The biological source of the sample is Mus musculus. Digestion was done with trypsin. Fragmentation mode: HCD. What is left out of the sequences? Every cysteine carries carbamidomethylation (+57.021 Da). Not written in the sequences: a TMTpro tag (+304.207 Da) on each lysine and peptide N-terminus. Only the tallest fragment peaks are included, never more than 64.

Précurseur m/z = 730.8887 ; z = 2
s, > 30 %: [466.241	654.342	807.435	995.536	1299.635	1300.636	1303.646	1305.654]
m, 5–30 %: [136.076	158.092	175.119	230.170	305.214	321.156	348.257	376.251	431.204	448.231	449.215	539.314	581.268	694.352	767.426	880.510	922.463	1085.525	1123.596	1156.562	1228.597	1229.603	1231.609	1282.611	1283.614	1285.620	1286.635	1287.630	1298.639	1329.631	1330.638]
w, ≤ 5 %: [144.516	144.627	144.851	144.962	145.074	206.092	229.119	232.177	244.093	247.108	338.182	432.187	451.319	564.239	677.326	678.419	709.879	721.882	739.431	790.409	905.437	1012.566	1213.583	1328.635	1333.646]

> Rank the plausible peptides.
AYDILDQYR, almost certain, 99%

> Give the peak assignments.
y1 175.119; y2 338.182; y3 466.241; y4 581.268; y5 694.352; y6 807.435; y7 922.463; y8 1085.525; b1 376.251; b2 539.314; b3 654.342; b4 767.426; b5 880.510; b6 995.536; b7 1123.596; y1-17 158.092; y2-17 321.156; y3-18 448.231; y3-17 449.215; y4-17 564.239; y5-17 677.326; y6-17 790.409; y7-17 905.437; a1 348.257; a4 739.431; parent-18^2+ 721.882; int. DI 229.119; int. DQ 244.093; immonium Y 136.076; tag ion 305.214

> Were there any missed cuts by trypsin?
Missed cleavages: none.

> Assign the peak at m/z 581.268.
Peak m/z 581.268 -> y4: the last 4 residues (DQYR), charge 1+.

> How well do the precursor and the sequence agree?
From the calculated m/z, 730.8889, an error of -0.2 ppm follows.